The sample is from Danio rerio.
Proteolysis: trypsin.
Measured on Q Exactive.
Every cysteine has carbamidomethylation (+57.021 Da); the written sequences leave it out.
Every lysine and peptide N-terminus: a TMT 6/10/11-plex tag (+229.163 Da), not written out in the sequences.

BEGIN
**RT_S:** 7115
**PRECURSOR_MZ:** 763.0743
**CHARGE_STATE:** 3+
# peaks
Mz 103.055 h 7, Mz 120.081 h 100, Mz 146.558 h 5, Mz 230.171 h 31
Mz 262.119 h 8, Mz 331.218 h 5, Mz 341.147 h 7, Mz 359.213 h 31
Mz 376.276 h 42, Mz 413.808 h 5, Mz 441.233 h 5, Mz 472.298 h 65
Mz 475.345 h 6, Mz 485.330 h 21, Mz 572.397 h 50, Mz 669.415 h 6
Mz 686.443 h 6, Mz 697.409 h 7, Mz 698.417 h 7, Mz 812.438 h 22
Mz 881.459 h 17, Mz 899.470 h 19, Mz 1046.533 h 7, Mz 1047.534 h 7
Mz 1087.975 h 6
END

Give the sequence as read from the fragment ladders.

With m/z 763.0743 and charge 3+, the precursor has a neutral mass of 2286.201 Da.

From a start of water plus a proton (19.018), the y ions read from the C-terminal end:
y1 376.276: +357.258 = K(+229.16)
y2 475.345: +99.069 = V
y3 572.397: +97.052 = P
y4 686.443: +114.046 = N
Going from the last y ion to the whole peptide (MH+): 1600.77 = a stretch of undetermined residues

Here is the b series, read from the N-terminus and starting from a proton (1.007):
b1 359.213: +358.206 = E with the terminal +229.16
b2 472.298: +113.085 = L/I
b4 697.409: +225.111 = possibly P + Q (order not shown)
b5 812.438: +115.029 = D
b6 899.470: +87.032 = S
b7 1046.533: +147.063 = F

Joining the ladders at b 1046.533 and y 686.443: 555.24 = a stretch of undetermined residues

Partial sequence: EL[gap 225.111]DSF[gap 555.24]NPVK. Mass does not tell L from I, so L stands for either.

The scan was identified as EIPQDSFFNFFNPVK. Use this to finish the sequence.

The gap of 225.111 is PQ, calculated 225.111.
The gap of 555.24 is FNFF, calculated 555.248.
Total: 2286.209 Da calculated, 2286.201 Da from the precursor.

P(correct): 99%
Matched peaks: 120.081 [F immonium]; 230.171 [tag ion]; 262.119 [internal FN]; 331.218 [a1]; 341.147 [internal PQD]; 359.213 [b1]; 376.276 [y1]; 472.298 [b2]; 475.345 [y2]; 572.397 [y3]; 669.415 [y4-NH3]; 686.443 [y4]; 697.409 [b4]; 812.438 [b5]; 881.459 [b6-H2O]; 899.470 [b6]; 1046.533 [b7]; 1047.534 [b7 isotope]